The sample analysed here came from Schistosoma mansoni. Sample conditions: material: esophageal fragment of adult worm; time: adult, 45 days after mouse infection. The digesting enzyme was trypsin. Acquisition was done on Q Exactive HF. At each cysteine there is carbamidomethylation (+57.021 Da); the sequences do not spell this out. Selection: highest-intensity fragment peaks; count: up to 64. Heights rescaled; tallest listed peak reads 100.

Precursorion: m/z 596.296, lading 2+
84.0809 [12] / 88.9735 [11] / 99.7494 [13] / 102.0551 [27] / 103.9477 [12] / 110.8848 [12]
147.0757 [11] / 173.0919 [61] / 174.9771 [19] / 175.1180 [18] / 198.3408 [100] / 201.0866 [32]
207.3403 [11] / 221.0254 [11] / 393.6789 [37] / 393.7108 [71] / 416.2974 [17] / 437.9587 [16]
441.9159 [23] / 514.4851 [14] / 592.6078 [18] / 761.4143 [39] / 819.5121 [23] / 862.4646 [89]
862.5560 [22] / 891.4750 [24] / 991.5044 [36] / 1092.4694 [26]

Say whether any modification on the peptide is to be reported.
No reportable modification.

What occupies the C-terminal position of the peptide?
Arginine, written R.

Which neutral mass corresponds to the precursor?
First m/z − 1.00728, then × 2: 1190.577 Da.

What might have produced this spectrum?
1) AEETDETLKR (prob. 99%)

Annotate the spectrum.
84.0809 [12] [immonium K-NH3] / 88.9735 [11] [unknown] / 99.7494 [13] [unknown] / 102.0551 [27] [immonium E] / 103.9477 [12] [unknown] / 110.8848 [12] [unknown]
147.0757 [11] [unknown] / 173.0919 [61] [a2] / 174.9771 [19] [unknown] / 175.1180 [18] [y1] / 198.3408 [100] [unknown] / 201.0866 [32] [b2]
207.3403 [11] [unknown] / 221.0254 [11] [unknown] / 393.6789 [37] [unknown] / 393.7108 [71] [unknown] / 416.2974 [17] [y3] / 437.9587 [16] [unknown]
441.9159 [23] [unknown] / 514.4851 [14] [unknown] / 592.6078 [18] [unknown] / 761.4143 [39] [y6] / 819.5121 [23] [unknown] / 862.4646 [89] [y7]
862.5560 [22] [unknown] / 891.4750 [24] [unknown] / 991.5044 [36] [y8] / 1092.4694 [26] [unknown]